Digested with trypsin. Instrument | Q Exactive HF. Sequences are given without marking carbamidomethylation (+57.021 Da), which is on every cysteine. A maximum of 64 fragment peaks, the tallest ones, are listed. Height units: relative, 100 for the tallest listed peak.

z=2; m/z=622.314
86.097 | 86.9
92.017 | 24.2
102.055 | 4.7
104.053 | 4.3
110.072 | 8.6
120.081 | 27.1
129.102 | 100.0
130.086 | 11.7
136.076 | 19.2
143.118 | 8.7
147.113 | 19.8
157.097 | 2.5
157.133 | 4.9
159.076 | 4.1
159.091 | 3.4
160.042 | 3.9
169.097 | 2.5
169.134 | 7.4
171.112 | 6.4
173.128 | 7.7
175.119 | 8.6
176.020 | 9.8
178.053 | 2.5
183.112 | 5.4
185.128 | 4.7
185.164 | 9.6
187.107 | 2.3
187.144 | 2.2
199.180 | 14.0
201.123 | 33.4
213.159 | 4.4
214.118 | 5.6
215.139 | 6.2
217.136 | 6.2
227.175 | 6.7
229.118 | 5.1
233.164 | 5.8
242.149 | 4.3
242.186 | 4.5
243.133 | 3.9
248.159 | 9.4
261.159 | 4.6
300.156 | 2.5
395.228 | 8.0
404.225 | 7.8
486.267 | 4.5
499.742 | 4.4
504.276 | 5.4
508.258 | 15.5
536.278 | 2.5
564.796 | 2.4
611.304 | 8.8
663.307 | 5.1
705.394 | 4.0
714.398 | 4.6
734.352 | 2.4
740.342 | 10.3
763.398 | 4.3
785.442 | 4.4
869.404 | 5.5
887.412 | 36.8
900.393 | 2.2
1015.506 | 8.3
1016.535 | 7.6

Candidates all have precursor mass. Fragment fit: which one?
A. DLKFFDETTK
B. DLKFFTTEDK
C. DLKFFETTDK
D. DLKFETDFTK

D, peptide DLKFETDFTK.

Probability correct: 99%
Peak labels: y1 at 147.113 | y2 at 248.159 | y3 at 395.228 | y5 at 611.304 | y6 at 740.342 | y7 at 887.412 | y8 at 1015.506 | y8^2+ at 508.258 | y9^2+ at 564.796 | b2 at 229.118 | b4 at 504.276 | y1-H2O at 129.102 | y1-NH3 at 130.086 | y7-H2O at 869.404 | y8-NH3^2+ at 499.742 | b4-H2O at 486.267 | a2 at 201.123 | int(LK) at 242.186 | L/I immonium at 86.097 | E immonium at 102.055 | F immonium at 120.081